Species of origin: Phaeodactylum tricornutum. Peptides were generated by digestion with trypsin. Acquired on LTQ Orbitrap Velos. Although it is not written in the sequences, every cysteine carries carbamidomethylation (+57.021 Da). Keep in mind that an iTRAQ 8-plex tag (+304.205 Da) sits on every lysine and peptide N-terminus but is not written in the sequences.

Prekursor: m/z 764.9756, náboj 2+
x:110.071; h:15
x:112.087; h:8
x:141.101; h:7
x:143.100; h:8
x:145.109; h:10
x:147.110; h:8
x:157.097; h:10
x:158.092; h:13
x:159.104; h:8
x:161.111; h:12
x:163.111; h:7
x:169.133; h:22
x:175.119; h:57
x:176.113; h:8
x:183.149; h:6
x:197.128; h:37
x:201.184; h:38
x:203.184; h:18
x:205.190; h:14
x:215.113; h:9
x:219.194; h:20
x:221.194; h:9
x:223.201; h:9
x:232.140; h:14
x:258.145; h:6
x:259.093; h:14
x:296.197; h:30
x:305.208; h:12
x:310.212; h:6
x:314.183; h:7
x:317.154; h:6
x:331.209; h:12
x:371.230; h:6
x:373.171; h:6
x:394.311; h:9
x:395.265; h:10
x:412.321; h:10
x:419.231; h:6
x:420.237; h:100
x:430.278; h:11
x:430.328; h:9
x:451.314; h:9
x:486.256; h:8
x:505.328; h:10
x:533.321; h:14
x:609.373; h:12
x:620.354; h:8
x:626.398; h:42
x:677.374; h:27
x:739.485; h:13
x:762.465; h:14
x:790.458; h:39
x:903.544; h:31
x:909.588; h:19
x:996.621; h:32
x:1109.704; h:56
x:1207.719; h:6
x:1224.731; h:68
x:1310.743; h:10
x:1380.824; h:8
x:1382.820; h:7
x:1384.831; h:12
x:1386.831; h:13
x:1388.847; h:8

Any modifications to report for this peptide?
No.

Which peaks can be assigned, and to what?
112.087	Imm-R-NH3
157.097	int(VG)
158.092	y1-NH3
169.133	int(PV-CO)
175.119	y1
197.128	int(PV)
215.113	y2-NH3
232.140	y2
258.145	int(LSG)
296.197	int(PVV)
310.212	int(LPV)
314.183	y3-NH3
331.209	y3
371.230	int(LSGL)
395.265	int(PVVV)
420.237	b1
430.278	y4
505.328	a2
533.321	b2
609.373	y6-NH3
620.354	b3
626.398	y6
677.374	b4
739.485	y7
762.465	a5
790.458	b5
903.544	b6
909.588	y9
996.621	y10
1109.704	y11

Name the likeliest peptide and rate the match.
DLSGLLPVVVGR
Confidence in the match: very high, 99%